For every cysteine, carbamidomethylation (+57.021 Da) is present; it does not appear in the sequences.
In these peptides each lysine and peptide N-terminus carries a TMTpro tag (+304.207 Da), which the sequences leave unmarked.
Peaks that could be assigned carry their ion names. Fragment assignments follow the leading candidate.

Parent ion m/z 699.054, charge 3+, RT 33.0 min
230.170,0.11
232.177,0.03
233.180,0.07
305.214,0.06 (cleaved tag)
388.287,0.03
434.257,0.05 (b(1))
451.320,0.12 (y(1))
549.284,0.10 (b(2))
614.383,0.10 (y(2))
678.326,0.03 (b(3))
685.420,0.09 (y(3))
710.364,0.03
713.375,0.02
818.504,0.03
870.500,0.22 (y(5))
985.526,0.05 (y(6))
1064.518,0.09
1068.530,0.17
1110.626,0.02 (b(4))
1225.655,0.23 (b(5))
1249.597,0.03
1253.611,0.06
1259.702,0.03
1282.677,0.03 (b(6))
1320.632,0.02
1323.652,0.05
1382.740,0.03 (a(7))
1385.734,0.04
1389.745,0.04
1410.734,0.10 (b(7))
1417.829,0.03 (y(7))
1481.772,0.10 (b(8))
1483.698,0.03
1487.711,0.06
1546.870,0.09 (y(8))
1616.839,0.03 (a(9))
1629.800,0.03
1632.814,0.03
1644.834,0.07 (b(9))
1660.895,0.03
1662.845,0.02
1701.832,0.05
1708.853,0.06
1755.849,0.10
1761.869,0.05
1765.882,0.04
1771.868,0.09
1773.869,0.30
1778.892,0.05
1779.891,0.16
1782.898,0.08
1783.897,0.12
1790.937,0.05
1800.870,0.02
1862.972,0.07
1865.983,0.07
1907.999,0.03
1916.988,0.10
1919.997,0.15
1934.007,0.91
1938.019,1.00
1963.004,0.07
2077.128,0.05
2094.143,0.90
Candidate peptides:
* EDEKDGQAYK | very strong, 99%
Modifications: only the fixed ones
Chemical formula: C73[13C]21H150N16[15N]6O30
Calculated mass: 2094.1415 Da
Share of listed intensity explained: 22%
Source protein: Protein associated with LIN7 2, MAGUK p55 family member (Pals2, B5DFE0)
Stretches of unproven order: none

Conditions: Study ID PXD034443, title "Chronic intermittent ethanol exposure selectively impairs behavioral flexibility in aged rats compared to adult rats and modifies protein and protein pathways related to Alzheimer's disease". The biological source of the sample is Rattus norvegicus. Experimental condition: material: hippocampus; time: aged (70 weeks old at start); tmt mix: ethanol gavage and water gavage rats; fraction: 18. Cleaved with trypsin. Measurements were performed with Q Exactive HF as the instrument.